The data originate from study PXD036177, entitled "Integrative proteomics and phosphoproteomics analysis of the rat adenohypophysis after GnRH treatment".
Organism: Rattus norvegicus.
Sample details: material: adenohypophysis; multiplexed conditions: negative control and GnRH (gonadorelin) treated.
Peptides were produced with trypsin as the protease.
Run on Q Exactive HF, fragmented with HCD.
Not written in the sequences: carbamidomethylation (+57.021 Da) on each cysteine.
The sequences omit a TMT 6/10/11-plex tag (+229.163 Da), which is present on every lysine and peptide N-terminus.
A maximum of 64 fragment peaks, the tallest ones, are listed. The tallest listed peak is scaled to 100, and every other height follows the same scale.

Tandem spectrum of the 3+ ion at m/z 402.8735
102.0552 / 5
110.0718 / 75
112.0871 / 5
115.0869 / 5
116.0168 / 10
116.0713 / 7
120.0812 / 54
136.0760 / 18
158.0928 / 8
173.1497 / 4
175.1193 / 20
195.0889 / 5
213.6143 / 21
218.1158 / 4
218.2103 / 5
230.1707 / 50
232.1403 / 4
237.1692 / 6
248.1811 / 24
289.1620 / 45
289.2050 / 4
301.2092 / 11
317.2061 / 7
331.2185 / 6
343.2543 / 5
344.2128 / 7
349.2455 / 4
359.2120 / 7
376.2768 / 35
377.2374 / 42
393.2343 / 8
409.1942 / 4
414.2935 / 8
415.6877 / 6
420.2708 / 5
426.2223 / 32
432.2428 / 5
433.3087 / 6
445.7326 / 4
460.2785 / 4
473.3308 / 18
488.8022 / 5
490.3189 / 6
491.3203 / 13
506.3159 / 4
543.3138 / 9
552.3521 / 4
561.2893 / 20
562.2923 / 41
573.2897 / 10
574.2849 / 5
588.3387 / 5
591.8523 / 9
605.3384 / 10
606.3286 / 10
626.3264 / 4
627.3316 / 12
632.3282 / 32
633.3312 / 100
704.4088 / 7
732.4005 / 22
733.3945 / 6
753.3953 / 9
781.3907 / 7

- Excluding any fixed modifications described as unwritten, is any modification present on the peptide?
  None.

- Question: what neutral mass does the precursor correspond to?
  1205.599 Da. Working: subtract the proton mass 1.00728 from the m/z, then multiply by 3.

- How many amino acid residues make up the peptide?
  Residues: 8.

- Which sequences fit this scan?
  * FPCFHGGR [99%]

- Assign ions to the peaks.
  imm(H)	110.0718
imm(R-NH3)	112.0871
imm(F)	120.0812
y1-NH3	158.0928
y1	175.1193
y4^2	213.6143
cleaved tag	230.1707
y2	232.1403
y3	289.1620
a1	349.2455
b1	377.2374
y4-NH3	409.1942
y7^2	415.6877
y4	426.2223
y5	573.2897
a3	606.3286
a4	753.3953
b4	781.3907

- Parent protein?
  Contactin-associated protein 1 (Cntnap1, P97846), residues 967 to 974.

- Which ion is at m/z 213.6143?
  m/z 213.6143 is assigned as y4^2, that is, the last 4 residues (HGGR), charge 2+.

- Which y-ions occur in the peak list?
  y1, y2, y3, y4, y5 and y7.